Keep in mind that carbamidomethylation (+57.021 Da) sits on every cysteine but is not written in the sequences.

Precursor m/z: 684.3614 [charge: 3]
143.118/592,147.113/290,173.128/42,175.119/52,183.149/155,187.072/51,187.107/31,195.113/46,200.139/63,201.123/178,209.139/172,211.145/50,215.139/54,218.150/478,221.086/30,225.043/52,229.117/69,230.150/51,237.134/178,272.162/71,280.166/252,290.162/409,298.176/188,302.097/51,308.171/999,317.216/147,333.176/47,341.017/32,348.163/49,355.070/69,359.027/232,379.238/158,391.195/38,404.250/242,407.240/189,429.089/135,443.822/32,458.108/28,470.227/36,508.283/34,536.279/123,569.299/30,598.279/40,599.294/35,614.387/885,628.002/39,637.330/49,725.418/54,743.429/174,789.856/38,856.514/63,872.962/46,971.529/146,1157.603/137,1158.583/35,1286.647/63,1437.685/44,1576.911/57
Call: GIHVETKEGEDLEPLSVAK - 0.99
Calculated mass: 2050.0582 Da
Error: +2.0 ppm
Matched intensity: 80%
Bonds covered: 13 of 18
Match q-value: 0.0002
Neutral mass: 2050.062 Da
Stretches of unproven order: G1-H3, G9-D11, P14-L15
Ion assignments: 147.113 (y1), 218.150 (y2), 317.216 (y3), 404.250 (y4), 614.387 (y6), 743.429 (y7), 856.514 (y8), 1157.603 (y11), 1286.647 (y12), 308.171 (b3), 407.240 (b4), 536.279 (b5), 637.330 (b6), 598.279 (b11 2+), 1437.685 (b13), 200.139 (y2-H2O), 201.123 (y2-NH3), 725.418 (y7-H2O), 290.162 (b3-H2O), 143.118 (a2), 183.149 (internal PL-CO), 187.072 (internal EG), 187.107 (internal SV), 209.139 (internal HV-CO), 211.145 (internal PL), 229.117 (internal VE), 230.150 (internal TK), 237.134 (internal HV), 280.166 (internal PLS-H2O), 298.176 (internal PLS), 302.097 (internal GED)

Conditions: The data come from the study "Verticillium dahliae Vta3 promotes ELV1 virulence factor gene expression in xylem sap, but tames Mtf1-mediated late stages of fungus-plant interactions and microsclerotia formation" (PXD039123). The sample was obtained from Verticillium dahliae JR2. Recorded for this sample: strain: JR2; material: mycelium; medium: potato dextrose medium; time: 5 days growth; extract: GFP-Trap pull-down eluate. The digesting enzyme was trypsin. Data were collected on Q Exactive HF. Fragment m/z values are singly charged equivalents where a charge could be assigned, and as recorded otherwise.